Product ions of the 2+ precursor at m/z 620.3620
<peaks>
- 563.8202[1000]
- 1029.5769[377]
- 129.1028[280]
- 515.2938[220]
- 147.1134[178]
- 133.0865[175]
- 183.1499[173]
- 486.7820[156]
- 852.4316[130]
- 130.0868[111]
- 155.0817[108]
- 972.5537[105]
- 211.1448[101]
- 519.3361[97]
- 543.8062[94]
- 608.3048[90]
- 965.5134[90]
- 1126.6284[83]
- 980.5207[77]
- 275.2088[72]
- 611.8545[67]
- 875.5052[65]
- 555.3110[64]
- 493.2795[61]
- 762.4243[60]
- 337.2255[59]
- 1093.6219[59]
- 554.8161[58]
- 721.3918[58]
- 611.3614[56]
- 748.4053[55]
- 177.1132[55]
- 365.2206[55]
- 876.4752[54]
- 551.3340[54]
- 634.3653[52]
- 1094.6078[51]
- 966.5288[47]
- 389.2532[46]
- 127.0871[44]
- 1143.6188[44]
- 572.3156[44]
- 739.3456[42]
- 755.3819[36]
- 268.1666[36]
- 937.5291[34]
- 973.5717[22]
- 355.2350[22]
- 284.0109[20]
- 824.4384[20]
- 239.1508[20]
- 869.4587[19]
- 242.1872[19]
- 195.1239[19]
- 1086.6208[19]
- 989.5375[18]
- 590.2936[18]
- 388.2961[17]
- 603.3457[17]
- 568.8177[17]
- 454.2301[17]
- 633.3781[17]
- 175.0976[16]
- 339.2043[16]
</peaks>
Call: LPGPLQDMLKK (high)
Molecular formula: C56H98N14O15S
Calculated mass: 1238.7057 Da
Mass error: +3.0 ppm
Species: Homo sapiens
Residues the ladder does not order: none
Assignments: 147.1134 [y1], 275.2088 [y2], 388.2961 [y3], 519.3361 [y4], 634.3653 [y5], 762.4243 [y6], 875.5052 [y7], 972.5537 [y8], 486.7820 [y8^2+], 1029.5769 [y9], 515.2938 [y9^2+], 1126.6284 [y10], 563.8202 [y10^2+], 211.1448 [b2], 268.1666 [b3], 365.2206 [b4], 721.3918 [b7], 852.4316 [b8], 965.5134 [b9], 1093.6219 [b10], 129.1028 [y1-H2O], 130.0868 [y1-NH3], 554.8161 [y10-H2O^2+], 555.3110 [y10-NH3^2+], 183.1499 [a2], 337.2255 [a4], 824.4384 [a8], 611.3614 [p-H2O^2+], 611.8545 [p-NH3^2+], 127.0871 [int PG-CO], 155.0817 [int PG], 242.1872 [int LK], 339.2043 [int PLQ], 454.2301 [int PLQD], 493.2795 [int PGPLQ], 608.3048 [int PGPLQD]

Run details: Sample from Homo sapiens. Tandem mass spectra were obtained by HCD.